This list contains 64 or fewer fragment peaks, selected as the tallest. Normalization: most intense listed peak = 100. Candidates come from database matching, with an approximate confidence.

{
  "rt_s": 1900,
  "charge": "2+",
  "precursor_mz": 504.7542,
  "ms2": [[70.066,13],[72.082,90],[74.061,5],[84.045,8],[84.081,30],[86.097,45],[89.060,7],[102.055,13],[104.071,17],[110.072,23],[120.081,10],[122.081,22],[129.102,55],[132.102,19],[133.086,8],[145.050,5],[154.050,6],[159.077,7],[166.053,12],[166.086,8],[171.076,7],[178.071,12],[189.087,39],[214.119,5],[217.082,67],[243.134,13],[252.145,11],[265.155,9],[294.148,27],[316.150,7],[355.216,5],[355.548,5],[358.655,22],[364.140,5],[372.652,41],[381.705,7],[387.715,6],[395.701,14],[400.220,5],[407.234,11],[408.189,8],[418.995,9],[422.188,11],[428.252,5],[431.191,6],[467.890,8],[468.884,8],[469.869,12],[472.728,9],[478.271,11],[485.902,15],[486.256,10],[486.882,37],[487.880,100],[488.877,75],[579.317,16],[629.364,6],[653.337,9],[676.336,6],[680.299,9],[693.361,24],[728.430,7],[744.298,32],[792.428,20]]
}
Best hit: SEVNTAIKM(ox)
How sure: secure
Other contenders: nothing close
Mods: oxidation on M9
Bonds covered: 7 of 8
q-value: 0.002
Measured neutral mass: 1007.494 Da
Annotation:
m/z 72.08: imm(V)
m/z 74.06: imm(T)
m/z 84.05: imm(E-H2O)
m/z 84.08: imm(K-NH3)
m/z 86.10: imm(L/I)
m/z 102.06: imm(E)
m/z 166.05: y1
m/z 189.09: a2
m/z 217.08: b2
m/z 294.15: y2
m/z 316.15: b3
m/z 387.72: y7-H2O++
m/z 400.22: internal NTAI
m/z 407.23: y3
m/z 478.27: y4
m/z 579.32: y5
m/z 629.36: y6-CH4SO
m/z 676.34: y6-NH3
m/z 693.36: y6
m/z 728.43: y7-CH4SO
m/z 792.43: y7

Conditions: Taxon: Homo sapiens. Sample conditions: strain: HMy2.C1R transfected with HLA-B*40:02; material: B lymphoblastoid cells; extract: HLA class I-bound peptides (W6/32 immunoaffinity, acid elution). The samples were not digested with a protease. Peptides were fragmented with HCD and the spectra were recorded on Q Exactive.